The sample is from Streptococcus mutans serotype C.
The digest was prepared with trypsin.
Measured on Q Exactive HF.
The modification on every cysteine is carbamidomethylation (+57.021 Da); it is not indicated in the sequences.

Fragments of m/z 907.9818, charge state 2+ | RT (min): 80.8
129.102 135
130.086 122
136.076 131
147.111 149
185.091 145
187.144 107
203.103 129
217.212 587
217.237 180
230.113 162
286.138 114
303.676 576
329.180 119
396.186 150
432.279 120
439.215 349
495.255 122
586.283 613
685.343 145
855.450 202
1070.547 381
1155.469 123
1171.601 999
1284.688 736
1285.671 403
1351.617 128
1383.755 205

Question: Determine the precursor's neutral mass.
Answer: With 1.00728 as the proton mass, (m/z − 1.00728) × 2 = 1813.949 Da.

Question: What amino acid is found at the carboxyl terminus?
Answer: Residue: lysine (K).

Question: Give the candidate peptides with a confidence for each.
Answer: TTTGAVLTSQGLVFYEK
Assignment confidence: high
Could also be: none in contention

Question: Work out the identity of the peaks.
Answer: 147.111 -> y1 | 439.215 -> y3 | 586.283 -> y4 | 685.343 -> y5 | 855.450 -> y7 | 1070.547 -> y9 | 1171.601 -> y10 | 1284.688 -> y11 | 1383.755 -> y12 | 203.103 -> b2 | 129.102 -> y1-H2O | 130.086 -> y1-NH3 | 185.091 -> b2-H2O | 286.138 -> b3-H2O | 230.113 -> int TGA | 329.180 -> int TGAV | 136.076 -> immonium Y

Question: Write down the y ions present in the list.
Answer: y1, y3, y4, y5, y7, y9, y10, y11 and y12.

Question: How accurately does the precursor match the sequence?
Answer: The calculated m/z comes out at 907.9804, for an error of +1.6 ppm.

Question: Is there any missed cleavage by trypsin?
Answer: It has none.